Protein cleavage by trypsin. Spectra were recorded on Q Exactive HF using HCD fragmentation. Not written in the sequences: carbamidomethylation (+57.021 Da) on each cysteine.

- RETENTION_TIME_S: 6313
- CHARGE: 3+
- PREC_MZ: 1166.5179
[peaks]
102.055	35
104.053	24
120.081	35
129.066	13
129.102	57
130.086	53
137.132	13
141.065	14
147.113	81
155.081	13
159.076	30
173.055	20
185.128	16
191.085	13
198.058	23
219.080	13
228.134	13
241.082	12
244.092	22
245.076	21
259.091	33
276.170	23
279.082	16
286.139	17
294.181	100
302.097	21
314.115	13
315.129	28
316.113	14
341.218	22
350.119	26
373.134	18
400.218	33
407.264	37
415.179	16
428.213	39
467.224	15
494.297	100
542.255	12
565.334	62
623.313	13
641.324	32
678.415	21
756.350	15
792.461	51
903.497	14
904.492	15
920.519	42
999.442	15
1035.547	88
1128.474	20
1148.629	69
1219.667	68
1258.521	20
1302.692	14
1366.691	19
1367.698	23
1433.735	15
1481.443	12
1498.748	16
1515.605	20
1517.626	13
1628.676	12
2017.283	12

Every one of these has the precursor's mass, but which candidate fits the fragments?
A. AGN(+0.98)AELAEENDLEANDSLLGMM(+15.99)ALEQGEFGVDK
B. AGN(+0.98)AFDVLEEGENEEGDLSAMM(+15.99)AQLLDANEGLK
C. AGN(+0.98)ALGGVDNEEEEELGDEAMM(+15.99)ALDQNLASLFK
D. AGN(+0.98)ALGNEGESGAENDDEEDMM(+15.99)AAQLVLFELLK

AGN(+0.98)ALGGVDNEEEEELGDEAMM(+15.99)ALDQNLASLFK, labeled C. Ion matches (b and y): 4 for A, 4 for B, 23 for C and 6 for D.

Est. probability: 0.85
Alternatives: AGN(+0.98)ALGGVDNEEEEELGDEAM(+15.99)MALDQNLASLFK 0.10
Annotation for the leading candidate: 147.113 is y1; 294.181 is y2; 407.264 is y3; 494.297 is y4; 565.334 is y5; 678.415 is y6; 792.461 is y7; 920.519 is y8; 1035.547 is y9; 1148.629 is y10; 1219.667 is y11; 1366.691 is y12; 129.066 is b2; 244.092 is b3; 315.129 is b4; 428.213 is b5; 542.255 is b7; 641.324 is b8; 756.350 is b9; 999.442 is b11; 1128.474 is b12; 1515.605 is b15; 1628.676 is b16; 129.102 is y1-H2O; 130.086 is y1-NH3; 276.170 is y2-H2O; 903.497 is y8-NH3; 1433.735 is y13-CH4SO; 467.224 is b6-H2O; 623.313 is b8-H2O; 400.218 is a5; 141.065 is AS-H2O internal; 159.076 is AS internal; 173.055 is GN(+0.98) internal; 185.128 is AL internal; 191.085 is M(+15.99)A-CO internal; 219.080 is M(+15.99)A internal; 228.134 is NL internal; 241.082 is EE-H2O internal; 245.076 is DE internal; 259.091 is EE internal; 279.082 is MM(+15.99) internal; 286.139 is LGD internal; 302.097 is GDE internal; 316.113 is DEA internal; 350.119 is AMM(+15.99) internal; 373.134 is NEE internal; 415.179 is ELGD internal; 102.055 is imm(E); 104.053 is imm(M); 120.081 is imm(F); 1367.698 is y12 13C